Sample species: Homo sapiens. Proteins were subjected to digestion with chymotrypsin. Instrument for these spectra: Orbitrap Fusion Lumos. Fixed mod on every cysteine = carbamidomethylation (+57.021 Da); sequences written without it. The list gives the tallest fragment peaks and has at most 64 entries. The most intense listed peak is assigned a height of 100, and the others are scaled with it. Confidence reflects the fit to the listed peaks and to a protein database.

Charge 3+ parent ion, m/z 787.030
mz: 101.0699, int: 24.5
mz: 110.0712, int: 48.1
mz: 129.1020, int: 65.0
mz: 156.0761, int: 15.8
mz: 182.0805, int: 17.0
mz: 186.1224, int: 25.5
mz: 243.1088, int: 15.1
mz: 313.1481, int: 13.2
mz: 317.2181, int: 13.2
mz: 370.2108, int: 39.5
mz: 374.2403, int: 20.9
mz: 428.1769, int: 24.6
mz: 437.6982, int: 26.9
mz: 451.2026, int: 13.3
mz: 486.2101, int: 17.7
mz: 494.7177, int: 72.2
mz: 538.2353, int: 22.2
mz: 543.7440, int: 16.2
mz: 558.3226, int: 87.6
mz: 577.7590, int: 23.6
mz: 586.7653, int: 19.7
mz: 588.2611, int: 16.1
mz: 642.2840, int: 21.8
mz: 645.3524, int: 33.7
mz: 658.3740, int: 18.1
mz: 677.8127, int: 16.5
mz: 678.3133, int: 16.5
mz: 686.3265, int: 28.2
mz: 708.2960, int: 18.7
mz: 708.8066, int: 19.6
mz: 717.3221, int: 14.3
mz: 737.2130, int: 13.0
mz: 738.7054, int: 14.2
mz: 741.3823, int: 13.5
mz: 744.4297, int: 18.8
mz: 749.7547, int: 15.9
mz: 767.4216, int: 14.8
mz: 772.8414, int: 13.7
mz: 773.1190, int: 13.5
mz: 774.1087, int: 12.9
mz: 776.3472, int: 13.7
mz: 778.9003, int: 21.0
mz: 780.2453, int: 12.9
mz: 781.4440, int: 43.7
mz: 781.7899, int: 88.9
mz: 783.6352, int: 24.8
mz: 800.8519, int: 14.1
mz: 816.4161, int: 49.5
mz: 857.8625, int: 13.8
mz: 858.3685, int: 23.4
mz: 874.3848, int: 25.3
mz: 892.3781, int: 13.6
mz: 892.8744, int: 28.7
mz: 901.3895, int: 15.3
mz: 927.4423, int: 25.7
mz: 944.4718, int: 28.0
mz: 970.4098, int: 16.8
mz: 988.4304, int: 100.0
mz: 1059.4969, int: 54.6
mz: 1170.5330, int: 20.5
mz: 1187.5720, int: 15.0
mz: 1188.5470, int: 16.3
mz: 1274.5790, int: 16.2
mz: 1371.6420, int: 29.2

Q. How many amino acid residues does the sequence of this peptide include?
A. Residue count: 24.

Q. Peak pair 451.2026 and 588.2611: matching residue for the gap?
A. Here the gap is 137.0585, a match for histidine (H) with its residue mass of 137.0589.

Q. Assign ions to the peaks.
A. y3 +KGL at 317.2181, y4 +G at 374.2403, y6 +PS at 558.3226, y7 +S at 645.3524, y9 +GN at 816.4161, y10 +Q at 944.4718, y11 +D at 1059.4969, y12 +Q at 1187.5720, y13 +S at 1274.5790, y14 +P at 1371.6420, y14^2+ at 686.3265, b3 +GGQ at 243.1088, b5 +AH at 451.2026, b6 +H at 588.2611, b9 +GTQ at 874.3848, b9^2+ at 437.6982, b10 +N at 988.4304, b10^2+ at 494.7177, b12^2+ +PS at 586.7653, b14^2+ +QD at 708.2960, b16^2+ +QG at 800.8519, b17^2+ +N at 857.8625, b18^2+ +S at 901.3895, y8-H2O at 741.3823, y10-NH3 at 927.4423, y12-NH3 at 1170.5330, y14-NH3^2+ at 677.8127, b10-H2O at 970.4098, b10-NH3^2+ at 486.2101, b12-H2O^2+ at 577.7590, b13-NH3^2+ at 642.2840, b18-H2O^2+ at 892.3781, b18-NH3^2+ at 892.8744, int GK at 186.1224, int PSQ at 313.1481, int PSQD at 428.1769, immonium Q at 101.0699, immonium H at 110.0712, y14-NH3^2+ 13C at 678.3133, b17^2+ 13C at 858.3685

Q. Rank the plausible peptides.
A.
#1 GGQAHHGTQNPSQDQGNSPSGKGL, 0.99